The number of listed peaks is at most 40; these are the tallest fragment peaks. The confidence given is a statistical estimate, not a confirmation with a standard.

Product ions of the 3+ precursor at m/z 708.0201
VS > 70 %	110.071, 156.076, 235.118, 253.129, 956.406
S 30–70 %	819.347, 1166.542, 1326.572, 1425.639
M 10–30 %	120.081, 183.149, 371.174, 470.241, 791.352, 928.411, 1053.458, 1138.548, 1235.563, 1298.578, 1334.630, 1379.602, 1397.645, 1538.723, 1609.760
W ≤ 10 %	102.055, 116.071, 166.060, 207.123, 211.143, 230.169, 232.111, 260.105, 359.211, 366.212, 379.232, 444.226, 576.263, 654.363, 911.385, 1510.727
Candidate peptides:
1. [+229.1629]-EGC[+57.0215]NEHPIC[+57.0215]VIAFLPH: 99%
Chemical formula: C91[13C]4H145N24[15N]O26S2
Calculated mass: 2121.0339 Da
Mass error: +2.2 ppm
Explained intensity: 92%
Cleavages seen: 13 of 15
Cleavage: one end was not made by the enzyme
Matched peaks: y(1) 156.08, y(2)-H2O 235.12, y(2) 253.13, immonium H 110.07, b(6) 956.41, b(9) 1326.57, b(10) 1425.64, b(5) 819.35, b(8) 1166.54, b(11) 1538.72, immonium F 120.08, a(6) 928.41, a(8) 1138.55, b(12) 1609.76, internal PI-CO 183.15, internal PIC[+57.0215] 371.17, a(9) 1298.58, a(10) 1397.65, a(5) 791.35, internal PIC[+57.0215]V 470.24, b(7) 1053.46, internal PI 211.14, a(11) 1510.73, internal C[+57.0215]V 260.11, internal PIC[+57.0215]VIA 654.36, b(3) 576.26, intact tag 230.17, internal C[+57.0215]VIA 444.23, immonium E 102.06, internal C[+57.0215]V-CO 232.11, b(1) 359.21, y(3) 366.21

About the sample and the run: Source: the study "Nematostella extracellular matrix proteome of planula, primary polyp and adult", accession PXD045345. The analysed material came from Nematostella vectensis. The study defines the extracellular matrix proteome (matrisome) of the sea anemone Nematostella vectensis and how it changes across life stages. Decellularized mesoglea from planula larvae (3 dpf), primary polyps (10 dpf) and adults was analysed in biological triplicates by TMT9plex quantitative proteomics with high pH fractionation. Recorded for this sample: material: decellularized mesoglea (extracellular matrix). Digestion of the proteins employed trypsin. Acquisition was done on Q Exactive.